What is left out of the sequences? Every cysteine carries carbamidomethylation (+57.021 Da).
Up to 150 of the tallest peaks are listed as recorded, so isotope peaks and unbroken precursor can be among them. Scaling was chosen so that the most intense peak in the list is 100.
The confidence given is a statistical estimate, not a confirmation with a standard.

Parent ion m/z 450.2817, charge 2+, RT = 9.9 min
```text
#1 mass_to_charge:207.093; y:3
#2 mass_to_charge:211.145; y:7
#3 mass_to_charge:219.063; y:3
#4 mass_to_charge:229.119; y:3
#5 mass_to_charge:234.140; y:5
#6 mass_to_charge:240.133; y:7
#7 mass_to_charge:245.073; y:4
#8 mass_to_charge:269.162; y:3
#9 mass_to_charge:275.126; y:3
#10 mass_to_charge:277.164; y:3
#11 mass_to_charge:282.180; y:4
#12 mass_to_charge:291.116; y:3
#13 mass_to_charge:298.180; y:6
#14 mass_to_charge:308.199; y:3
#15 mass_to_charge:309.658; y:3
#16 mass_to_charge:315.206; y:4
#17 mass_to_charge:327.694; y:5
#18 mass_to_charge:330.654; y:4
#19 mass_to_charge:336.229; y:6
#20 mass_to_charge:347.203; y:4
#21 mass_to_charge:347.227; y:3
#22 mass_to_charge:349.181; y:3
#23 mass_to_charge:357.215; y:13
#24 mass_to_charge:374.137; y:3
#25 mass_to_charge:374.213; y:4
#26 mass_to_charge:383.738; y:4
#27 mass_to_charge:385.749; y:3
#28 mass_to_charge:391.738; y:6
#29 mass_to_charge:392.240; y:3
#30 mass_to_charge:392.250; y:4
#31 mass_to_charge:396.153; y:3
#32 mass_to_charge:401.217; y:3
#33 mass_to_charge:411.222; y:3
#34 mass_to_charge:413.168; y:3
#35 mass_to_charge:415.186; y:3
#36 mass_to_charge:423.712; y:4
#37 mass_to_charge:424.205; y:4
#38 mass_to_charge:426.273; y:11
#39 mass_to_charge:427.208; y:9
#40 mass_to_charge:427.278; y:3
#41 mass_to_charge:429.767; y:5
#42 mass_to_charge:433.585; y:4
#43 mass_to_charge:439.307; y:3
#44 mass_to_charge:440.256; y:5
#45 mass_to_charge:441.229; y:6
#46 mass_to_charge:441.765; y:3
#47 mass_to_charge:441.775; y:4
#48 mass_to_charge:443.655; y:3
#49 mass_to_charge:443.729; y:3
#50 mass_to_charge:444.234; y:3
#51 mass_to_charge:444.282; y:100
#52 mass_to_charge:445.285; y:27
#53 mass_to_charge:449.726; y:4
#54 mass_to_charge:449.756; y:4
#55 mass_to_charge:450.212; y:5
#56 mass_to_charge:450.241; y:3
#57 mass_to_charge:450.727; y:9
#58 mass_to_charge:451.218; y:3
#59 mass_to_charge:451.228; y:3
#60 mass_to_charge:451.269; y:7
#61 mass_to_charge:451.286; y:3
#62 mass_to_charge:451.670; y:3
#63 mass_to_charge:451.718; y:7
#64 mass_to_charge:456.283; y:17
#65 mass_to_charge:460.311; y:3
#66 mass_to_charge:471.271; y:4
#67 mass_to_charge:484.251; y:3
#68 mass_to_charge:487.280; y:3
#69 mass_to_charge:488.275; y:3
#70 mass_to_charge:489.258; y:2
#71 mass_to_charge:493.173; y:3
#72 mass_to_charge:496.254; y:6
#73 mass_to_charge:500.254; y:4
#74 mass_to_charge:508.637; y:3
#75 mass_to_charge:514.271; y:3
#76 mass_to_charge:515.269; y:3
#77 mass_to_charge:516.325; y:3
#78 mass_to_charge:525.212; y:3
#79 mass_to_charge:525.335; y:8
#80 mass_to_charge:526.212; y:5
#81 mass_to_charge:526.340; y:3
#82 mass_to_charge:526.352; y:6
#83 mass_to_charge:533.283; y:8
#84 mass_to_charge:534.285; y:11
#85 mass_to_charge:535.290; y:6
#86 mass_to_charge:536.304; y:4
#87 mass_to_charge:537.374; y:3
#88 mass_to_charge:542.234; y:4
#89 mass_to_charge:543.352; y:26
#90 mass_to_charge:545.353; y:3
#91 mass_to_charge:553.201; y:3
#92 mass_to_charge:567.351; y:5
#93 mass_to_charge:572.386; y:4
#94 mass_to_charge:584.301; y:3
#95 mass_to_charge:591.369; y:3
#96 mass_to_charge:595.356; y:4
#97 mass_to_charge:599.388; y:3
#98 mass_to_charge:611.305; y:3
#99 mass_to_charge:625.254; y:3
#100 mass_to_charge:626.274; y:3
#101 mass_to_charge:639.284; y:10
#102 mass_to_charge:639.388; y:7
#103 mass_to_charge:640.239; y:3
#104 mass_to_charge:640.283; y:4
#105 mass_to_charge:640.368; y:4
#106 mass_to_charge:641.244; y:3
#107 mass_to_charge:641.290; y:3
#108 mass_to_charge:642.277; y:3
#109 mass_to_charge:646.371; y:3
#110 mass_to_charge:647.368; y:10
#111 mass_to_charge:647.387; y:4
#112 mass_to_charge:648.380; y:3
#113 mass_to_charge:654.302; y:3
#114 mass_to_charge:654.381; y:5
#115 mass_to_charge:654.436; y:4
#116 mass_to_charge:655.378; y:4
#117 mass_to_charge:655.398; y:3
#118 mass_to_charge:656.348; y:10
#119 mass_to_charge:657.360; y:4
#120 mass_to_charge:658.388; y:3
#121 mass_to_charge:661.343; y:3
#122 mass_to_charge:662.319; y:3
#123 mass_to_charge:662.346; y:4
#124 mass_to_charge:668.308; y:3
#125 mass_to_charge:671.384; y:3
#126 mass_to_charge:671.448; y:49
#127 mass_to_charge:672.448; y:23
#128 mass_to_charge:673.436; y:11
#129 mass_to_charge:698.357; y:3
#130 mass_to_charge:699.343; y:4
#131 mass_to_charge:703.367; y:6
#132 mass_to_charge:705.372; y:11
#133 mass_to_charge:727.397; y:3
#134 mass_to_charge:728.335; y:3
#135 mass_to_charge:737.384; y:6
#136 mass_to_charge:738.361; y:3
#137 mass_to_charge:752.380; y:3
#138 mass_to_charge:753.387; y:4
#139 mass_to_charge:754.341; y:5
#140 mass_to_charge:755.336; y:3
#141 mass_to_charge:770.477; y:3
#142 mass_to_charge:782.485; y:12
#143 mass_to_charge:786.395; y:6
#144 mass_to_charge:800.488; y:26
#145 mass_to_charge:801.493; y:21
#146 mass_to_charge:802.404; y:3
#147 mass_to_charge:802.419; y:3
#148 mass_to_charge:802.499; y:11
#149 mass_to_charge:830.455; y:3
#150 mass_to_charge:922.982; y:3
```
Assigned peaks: 211.145 internal PL; 229.119 b2; 336.229 y6^2; 347.227 y3; 357.215 b3; 426.273 y4-H2O; 427.278 y4-H2O 13C; 441.765 parent-NH3^2; 444.282 y4; 445.285 y4 13C; 456.283 b4; 536.304 b5-NH3; 543.352 y5; 671.448 y6; 672.448 y6 13C; 782.485 y7-H2O; 800.488 y7; 801.493 y7 13C; 802.499 y7 13C2
Best hit: VEKVPLSK
Estimated probability: 95%
Alternatives: none close
PTMs: none
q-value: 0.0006
Observed mass: 898.549 Da
Order taken from the database: L6-K8

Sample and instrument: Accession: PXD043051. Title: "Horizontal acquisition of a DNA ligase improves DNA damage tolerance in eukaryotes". Taxonomy: Adineta vaga. Conditions of this sample: material: whole animal soluble protein extract. Proteins were cut into peptides with trypsin. Note that the instrument was timsTOF Pro.